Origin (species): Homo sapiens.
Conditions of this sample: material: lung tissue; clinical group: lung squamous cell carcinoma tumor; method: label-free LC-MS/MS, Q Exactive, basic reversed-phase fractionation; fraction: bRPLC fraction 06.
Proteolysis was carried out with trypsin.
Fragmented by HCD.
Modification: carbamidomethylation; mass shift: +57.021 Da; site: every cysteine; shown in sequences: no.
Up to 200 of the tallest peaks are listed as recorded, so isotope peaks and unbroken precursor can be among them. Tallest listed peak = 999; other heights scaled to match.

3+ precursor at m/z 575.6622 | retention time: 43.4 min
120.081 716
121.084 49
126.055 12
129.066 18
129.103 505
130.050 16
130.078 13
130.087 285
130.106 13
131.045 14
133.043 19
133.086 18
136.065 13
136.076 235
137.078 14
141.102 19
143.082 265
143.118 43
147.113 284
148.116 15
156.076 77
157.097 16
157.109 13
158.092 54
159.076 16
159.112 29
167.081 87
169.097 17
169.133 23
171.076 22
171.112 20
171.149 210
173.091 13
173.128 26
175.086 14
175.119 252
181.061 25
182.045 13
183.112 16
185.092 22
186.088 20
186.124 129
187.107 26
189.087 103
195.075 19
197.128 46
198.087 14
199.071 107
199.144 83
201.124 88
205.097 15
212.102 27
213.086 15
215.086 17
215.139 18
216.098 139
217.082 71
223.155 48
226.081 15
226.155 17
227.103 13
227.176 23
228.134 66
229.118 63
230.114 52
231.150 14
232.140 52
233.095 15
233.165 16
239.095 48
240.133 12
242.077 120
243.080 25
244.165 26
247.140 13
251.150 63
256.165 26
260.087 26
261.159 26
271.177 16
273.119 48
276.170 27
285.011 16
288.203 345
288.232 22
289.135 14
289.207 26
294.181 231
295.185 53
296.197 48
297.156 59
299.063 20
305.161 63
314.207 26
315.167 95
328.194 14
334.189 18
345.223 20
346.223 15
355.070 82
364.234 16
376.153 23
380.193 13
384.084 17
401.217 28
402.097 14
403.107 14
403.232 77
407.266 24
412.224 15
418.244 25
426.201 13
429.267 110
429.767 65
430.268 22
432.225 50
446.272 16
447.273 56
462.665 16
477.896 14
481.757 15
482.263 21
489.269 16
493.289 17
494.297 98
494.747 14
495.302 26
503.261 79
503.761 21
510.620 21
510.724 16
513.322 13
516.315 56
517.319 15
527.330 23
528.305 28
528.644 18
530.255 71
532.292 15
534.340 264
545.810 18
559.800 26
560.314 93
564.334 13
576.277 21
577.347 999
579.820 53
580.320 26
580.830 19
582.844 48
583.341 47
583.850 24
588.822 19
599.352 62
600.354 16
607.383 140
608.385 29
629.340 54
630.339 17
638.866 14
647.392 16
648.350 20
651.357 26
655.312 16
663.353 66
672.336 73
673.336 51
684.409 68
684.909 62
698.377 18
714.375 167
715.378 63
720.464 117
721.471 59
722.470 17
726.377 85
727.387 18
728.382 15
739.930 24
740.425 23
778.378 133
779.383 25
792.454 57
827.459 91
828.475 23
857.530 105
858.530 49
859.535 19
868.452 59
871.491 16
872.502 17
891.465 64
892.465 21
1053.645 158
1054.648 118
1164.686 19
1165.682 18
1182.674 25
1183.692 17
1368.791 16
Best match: (+43.01)-VSQGKEPVHLLSLFK
Est. probability: 0.99
Alternative assignments: -
Modified residues: carbamylation on the N-terminus | Molecular formula: C79H129N21O22 | Mass error: +1.5 ppm | Backbone bonds with an ion: 12 of 14 | Protein match: Scinderin (SCIN, Q9Y6U3) | Observed mass: 1723.965 Da
Marked peaks: 120.081 = immonium F, 121.084 = immonium F 13C, 129.103 = y1-H2O, 130.087 = y1-NH3, 143.082 = b1, 147.113 = y1, 148.116 = y1 13C, 212.102 = b2-H2O, 230.114 = b2, 273.119 = internal SQG, 276.170 = y2-H2O, 294.181 = y2, 295.185 = y2 13C, 296.197 = internal LLS-H2O, 297.156 = internal GKE-H2O, 314.207 = internal LLS, 315.167 = internal GKE, 334.189 = internal PVH, 364.234 = internal HLL, 401.217 = internal SQGK, 407.266 = y3, 429.267 = y7²⁺, 429.767 = y7²⁺ 13C, 430.268 = y7²⁺ 13C2, 447.273 = internal PVHL, 494.297 = y4, 494.747 = b9-NH3²⁺, 495.302 = y4 13C, 503.261 = b9²⁺, 503.761 = b9²⁺ 13C, 527.330 = y9²⁺, 528.305 = y14³⁺, 528.644 = y14³⁺ 13C, 559.800 = b10²⁺, 582.844 = y10-H2O²⁺, 583.341 = y10-H2O²⁺ 13C, 607.383 = y5, 608.385 = y5 13C, 647.392 = y11-NH3²⁺, 651.357 = b12-NH3²⁺, 655.312 = b6-NH3, 672.336 = b6, 673.336 = b6 13C, 684.409 = y12²⁺, 684.909 = y12²⁺ 13C, 720.464 = y6, 721.471 = y6 13C, 722.470 = y6 13C2, 739.930 = y13-NH3²⁺, 857.530 = y7, 858.530 = y7 13C, 859.535 = y7 13C2, 868.452 = b8, 1053.645 = y9, 1054.648 = y9 13C, 1164.686 = y10-H2O, 1165.682 = y10-H2O 13C, 1182.674 = y10